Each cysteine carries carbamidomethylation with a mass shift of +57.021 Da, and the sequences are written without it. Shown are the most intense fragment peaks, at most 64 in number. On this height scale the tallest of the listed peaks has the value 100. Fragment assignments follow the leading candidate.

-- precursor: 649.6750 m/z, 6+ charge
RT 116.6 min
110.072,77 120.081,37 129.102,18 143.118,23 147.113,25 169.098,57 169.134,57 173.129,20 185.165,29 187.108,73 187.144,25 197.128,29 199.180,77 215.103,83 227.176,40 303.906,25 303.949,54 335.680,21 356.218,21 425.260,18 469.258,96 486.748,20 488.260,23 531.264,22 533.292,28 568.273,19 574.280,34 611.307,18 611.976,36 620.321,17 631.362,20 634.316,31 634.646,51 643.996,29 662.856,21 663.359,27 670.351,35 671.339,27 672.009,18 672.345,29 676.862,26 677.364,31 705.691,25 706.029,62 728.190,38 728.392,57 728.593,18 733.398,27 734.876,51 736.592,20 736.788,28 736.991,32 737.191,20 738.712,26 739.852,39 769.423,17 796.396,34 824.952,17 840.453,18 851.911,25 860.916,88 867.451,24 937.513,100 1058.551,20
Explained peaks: 937.513 (y9), 469.258 (y9²⁺), 215.103 (b2), 110.072 (immonium H), 187.108 (a2), 706.029 (y20³⁺ M+1), 634.646 (y18³⁺ M+1), 734.876 (y14²⁺), 120.081 (immonium F), 670.351 (y6), 634.316 (y18³⁺), 672.345 (y19³⁺ M+1), 533.292 (y5), 738.712 (y21³⁺), 147.113 (y1), 705.691 (y20³⁺), 867.451 (y24³⁺), 335.680 (y6²⁺), 672.009 (y19³⁺), 129.102 (y1-H2O), 840.453 (y8), 769.423 (y7)
ID: VDPVNFK(carb)LLSHCLLVTLASHHPADFTPAVHASLDK
Probability: 25%
Competing matches: (carb)-VDPVNFKLLSHCLLVTLASHHPADFTPAVHASLDK (prob. 10%)
Neutral mass: 3892.006 Da

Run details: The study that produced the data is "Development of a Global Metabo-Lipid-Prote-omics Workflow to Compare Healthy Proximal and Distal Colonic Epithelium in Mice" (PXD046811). The biological material was derived from Mus musculus. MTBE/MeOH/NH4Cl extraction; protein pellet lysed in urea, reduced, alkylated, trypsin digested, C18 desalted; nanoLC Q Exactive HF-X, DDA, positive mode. Experimental condition: genotype: wild type; health: healthy. Proteins were digested with trypsin. The instrument was Q Exactive HF-X, and the fragmentation method was HCD.